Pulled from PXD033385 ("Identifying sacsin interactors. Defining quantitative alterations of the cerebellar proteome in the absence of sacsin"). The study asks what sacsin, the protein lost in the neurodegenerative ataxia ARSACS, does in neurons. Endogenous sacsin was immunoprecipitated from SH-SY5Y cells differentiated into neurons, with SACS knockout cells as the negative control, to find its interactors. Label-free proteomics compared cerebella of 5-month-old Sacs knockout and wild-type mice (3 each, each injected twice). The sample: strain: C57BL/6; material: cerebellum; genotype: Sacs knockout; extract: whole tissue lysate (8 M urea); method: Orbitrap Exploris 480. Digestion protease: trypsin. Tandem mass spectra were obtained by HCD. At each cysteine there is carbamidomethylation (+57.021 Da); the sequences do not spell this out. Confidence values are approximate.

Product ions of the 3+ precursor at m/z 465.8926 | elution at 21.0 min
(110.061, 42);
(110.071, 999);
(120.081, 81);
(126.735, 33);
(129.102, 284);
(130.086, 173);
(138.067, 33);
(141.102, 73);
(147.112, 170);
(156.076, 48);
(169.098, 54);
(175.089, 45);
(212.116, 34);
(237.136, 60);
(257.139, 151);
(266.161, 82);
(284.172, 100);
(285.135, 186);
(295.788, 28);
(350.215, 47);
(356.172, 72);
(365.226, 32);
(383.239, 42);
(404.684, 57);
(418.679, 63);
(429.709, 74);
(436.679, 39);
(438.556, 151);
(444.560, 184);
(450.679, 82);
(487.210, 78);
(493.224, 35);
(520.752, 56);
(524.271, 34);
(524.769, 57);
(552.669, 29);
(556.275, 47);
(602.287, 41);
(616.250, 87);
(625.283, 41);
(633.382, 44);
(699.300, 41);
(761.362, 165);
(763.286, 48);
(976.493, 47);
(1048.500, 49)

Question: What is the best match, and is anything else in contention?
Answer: HFAMEM[+15.9949]HIVHK (confidence 98%)

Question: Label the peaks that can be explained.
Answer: immonium H 110.071, immonium F 120.081, y1-H2O 129.102, y1-NH3 130.086, y1 147.112, int(VH) 237.136, a2 257.139, y2-H2O 266.161, y2 284.172, b2 285.135, b3 356.172, y3 383.239, p-CH4SO(3+) 444.560, b7(2+) 450.679, b4 487.210, y8(2+) 520.752, y9-CH4SO(2+) 524.271, y9(2+) 556.275, b5 616.250, b10(2+) 625.283, y5 633.382, b6 763.286, b9-CH4SO 1048.500

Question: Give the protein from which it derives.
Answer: Carbonic anhydrase 4 (Ca4, Q64444, Mus musculus), residues 133 to 143; number of other genes with the same peptide: 1.

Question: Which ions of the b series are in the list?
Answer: b2, b3, b4, b5, b6, b7 and b10.